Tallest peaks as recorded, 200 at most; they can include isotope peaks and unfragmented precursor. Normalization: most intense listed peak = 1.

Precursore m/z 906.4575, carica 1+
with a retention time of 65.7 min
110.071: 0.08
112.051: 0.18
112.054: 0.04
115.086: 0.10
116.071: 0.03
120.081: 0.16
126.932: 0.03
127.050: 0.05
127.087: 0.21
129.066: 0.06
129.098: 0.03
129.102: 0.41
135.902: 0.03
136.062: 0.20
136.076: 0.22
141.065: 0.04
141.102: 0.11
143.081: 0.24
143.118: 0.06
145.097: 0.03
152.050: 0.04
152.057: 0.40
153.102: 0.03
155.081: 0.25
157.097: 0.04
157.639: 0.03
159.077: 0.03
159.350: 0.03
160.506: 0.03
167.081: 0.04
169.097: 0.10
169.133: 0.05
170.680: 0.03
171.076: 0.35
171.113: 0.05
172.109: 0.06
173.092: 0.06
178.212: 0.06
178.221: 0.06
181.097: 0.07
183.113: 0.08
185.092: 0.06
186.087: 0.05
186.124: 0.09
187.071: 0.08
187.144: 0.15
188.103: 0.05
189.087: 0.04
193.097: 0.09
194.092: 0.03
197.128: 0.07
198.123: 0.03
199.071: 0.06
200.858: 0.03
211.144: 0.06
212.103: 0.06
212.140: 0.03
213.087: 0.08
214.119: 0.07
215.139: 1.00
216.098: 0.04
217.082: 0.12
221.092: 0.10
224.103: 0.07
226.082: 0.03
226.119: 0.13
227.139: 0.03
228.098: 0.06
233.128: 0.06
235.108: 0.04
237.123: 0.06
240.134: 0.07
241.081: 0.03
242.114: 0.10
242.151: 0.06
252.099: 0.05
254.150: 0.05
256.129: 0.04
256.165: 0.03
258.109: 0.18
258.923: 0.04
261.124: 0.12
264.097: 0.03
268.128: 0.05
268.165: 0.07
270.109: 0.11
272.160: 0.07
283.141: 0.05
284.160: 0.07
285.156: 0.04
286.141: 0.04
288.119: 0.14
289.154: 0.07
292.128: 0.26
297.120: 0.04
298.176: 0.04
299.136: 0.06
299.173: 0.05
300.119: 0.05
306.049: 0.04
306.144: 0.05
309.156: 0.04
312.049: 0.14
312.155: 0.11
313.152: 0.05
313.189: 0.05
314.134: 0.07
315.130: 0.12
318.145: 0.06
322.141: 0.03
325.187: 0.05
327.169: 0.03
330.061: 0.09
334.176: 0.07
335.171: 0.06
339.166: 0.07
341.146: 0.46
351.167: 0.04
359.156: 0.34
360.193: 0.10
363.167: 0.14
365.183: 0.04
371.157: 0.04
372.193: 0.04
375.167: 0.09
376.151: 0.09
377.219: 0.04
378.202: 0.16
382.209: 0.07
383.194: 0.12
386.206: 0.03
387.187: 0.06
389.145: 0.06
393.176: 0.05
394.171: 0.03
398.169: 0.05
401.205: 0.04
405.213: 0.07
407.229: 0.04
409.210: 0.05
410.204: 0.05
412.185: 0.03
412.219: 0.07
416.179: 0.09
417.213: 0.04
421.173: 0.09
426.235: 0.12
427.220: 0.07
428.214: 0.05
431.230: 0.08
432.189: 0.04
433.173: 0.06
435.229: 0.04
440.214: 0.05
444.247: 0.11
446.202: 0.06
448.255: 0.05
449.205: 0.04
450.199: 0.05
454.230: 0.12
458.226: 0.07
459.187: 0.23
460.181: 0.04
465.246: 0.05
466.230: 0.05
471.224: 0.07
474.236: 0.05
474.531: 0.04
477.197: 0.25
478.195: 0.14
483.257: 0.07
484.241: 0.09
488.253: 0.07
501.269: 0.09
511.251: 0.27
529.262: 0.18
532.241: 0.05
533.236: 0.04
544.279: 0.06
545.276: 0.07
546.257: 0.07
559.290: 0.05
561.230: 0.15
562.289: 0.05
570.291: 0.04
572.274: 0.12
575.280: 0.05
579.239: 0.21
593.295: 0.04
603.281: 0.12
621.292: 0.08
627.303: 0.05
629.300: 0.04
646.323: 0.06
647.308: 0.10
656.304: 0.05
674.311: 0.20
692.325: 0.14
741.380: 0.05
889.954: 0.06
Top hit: AADTIGYPV
Match probability: 0.99
PTMs: none; Elemental formula: C41H63N9O14; Precursor mass error: +0.9 ppm; Intensity explained: 26%; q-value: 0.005; Neutral mass: 905.450 Da; Stretches of unproven order: I5-G6, P8-V9
Assigned peaks:
215.139,y2+ +PV
378.202,y3+ +Y
143.081,b2+ +AA
258.109,b3+ +D
359.156,b4+ +T
529.262,b6+ +IG
692.325,b7+ +Y
197.128,y2-H2O+
360.193,y3-H2O+
417.213,y4-H2O+
341.146,b4-H2O+
454.230,b5-H2O+
511.251,b6-H2O+
674.311,b7-H2O+
115.086,a2+
501.269,a6+
254.150,int. TIG-H2O
270.109,int. ADT-H2O
272.160,int. TIG
288.119,int. ADT
318.145,int. GYP
334.176,int. IGY
387.187,int. DTIG
401.205,int. ADTI
431.230,int. IGYP
136.076,Y immonium

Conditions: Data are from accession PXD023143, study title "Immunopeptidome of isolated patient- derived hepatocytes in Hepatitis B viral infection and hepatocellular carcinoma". The sample derives from Homo sapiens. The sample: extract: HLA-I bound peptides (immunoprecipitation). The peptides were measured without protease digestion. The spectra come from Orbitrap Fusion Lumos, and fragmentation was by HCD.